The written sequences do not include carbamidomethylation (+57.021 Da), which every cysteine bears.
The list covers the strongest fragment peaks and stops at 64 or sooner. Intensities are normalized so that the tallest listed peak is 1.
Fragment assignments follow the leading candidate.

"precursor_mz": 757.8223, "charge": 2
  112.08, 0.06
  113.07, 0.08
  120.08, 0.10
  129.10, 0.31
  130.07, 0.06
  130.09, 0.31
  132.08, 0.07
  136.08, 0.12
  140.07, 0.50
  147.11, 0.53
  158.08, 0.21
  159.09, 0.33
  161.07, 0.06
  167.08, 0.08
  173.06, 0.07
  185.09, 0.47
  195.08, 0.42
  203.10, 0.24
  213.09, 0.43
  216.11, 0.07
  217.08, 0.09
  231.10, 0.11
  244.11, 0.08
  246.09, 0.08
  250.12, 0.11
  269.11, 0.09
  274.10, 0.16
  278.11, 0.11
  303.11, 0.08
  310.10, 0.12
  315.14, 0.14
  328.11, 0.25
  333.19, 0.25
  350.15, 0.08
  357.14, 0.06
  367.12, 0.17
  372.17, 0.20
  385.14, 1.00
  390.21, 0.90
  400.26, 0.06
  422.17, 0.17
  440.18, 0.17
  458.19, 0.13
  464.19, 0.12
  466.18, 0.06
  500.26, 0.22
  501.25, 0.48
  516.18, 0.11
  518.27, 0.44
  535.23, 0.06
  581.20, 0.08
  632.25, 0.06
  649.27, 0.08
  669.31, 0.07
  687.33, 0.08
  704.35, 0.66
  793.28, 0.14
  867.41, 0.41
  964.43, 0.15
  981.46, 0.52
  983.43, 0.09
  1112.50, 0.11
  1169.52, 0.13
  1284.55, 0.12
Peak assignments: 129.10 y1-H2O, 130.09 y1-NH3, 136.08 imm Y, 147.11 y1, 159.09 imm W, 173.06 int. DG, 203.10 a2, 213.09 b2-H2O, 216.11 int. GW-CO, 217.08 int. TD, 231.10 b2, 244.11 int. GW, 246.09 int. MN, 250.12 int. NY-CO, 274.10 int. TDG, 278.11 int. NY, 303.11 int. GMN, 315.14 int. WQ, 328.11 b3-H2O, 333.19 y2, 350.15 int. YW, 372.17 int. WQG, 385.14 b4-H2O, 390.21 y3, 464.19 int. NYW, 466.18 int. GMNY, 500.26 y4-H2O, 501.25 y4-NH3, 516.18 b5-H2O, 518.27 y4, 535.23 int. YWQG, 687.33 y5-NH3, 704.35 y5, 793.28 b7-H2O, 867.41 y6, 964.43 y7-NH3, 981.46 y7, 1112.50 y8, 1169.52 y9, 1284.55 y10
Interpretation: ETDGMNYWQGWK
Confidence: very strong
Formula: C68H91N17O21S; Precursor error: +0.3 ppm; Protein match: Uncharacterized protein (LOC101117350, A0AC11C732); Location: 119-130; Protein's organism: Ovis aries; Measured neutral mass: 1513.630 Da; Order not fixed by the main ion series: E1-T2

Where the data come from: Species sampled: Ovis aries. Experimental condition: strain: hair sheep. For digestion, trypsin was used. Measured on Q Exactive Plus.